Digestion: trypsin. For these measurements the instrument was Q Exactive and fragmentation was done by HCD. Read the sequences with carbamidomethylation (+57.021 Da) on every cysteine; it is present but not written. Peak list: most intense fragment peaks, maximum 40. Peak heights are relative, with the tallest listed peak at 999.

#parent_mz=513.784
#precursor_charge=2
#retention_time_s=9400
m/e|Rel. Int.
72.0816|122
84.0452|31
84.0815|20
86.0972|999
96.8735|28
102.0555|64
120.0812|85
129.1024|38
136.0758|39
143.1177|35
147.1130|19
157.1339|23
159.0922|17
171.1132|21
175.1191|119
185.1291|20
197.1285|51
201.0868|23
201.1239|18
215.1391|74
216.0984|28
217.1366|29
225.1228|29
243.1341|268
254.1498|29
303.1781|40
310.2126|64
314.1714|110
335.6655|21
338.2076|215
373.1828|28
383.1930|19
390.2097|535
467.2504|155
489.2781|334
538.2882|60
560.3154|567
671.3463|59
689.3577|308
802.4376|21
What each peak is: 175.1191 = y1 +R, 303.1781 = y2 +Q, 390.2097 = y3 +S, 489.2781 = y4 +V, 560.3154 = y5 +A, 689.3577 = y6 +E, 802.4376 = y7 +L, 225.1228 = b2 +(pyro)-QL, 338.2076 = b3 +L, 467.2504 = b4 +E, 538.2882 = b5 +A, 373.1828 = y3-NH3, 671.3463 = y6-H2O, 84.0452 = a1, 197.1285 = a2, 310.2126 = a3, 143.1177 = internal AV-CO, 171.1132 = internal AV, 201.0868 = internal EA, 215.1391 = internal LE-CO, 216.0984 = internal SQ, 243.1341 = internal LE, 314.1714 = internal LEA, 72.0816 = immonium V, 86.0972 = immonium L/I, 102.0555 = immonium E
Sequences that fit: {"(pyro)-QLLEAVSQR": "99%"}
PTMs: cyclisation to pyroglutamate on the N-terminus | Molecular formula: C44H75N13O15 | Calculated mass: 1025.5506 Da | Measured neutral mass: 1025.553 Da | Order not shown by the fragments: Q1-L2